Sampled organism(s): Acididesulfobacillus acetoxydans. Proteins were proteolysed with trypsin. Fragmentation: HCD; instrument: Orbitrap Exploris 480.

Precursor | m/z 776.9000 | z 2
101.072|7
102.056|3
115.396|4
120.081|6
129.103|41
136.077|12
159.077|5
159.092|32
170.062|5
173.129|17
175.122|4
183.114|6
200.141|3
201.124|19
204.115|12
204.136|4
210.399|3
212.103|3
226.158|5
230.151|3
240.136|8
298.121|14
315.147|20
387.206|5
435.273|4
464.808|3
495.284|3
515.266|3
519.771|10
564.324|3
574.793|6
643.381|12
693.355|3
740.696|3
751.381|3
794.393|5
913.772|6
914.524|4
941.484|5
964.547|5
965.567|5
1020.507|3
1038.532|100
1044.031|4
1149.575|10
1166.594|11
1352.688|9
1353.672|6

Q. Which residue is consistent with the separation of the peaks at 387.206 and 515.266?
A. The gap comes to 128.060. The residue that fits is glutamine (Q), residue mass 128.059.

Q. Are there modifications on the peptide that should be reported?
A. No modification to report.

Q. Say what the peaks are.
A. 175.12 [y1], 435.27 [y3], 564.32 [y4], 693.36 [y5], 794.39 [y6], 941.48 [y7], 1038.53 [y8], 519.77 [y8++], 1166.59 [y9], 1352.69 [y10], 201.12 [b2], 387.21 [b3], 515.27 [b4], 1020.51 [y8-H2O], 1149.58 [y9-NH3], 574.79 [y9-H2O++], 183.11 [b2-H2O], 173.13 [a2], 315.15 [int(WQ)], 101.07 [Imm-Q], 102.06 [Imm-E], 120.08 [Imm-F], 159.09 [Imm-W]

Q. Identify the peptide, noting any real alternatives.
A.
  TVWQPFTEEFIR (99%)

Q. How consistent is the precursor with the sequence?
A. The m/z calculates to 776.8934, so the error is +8.5 ppm.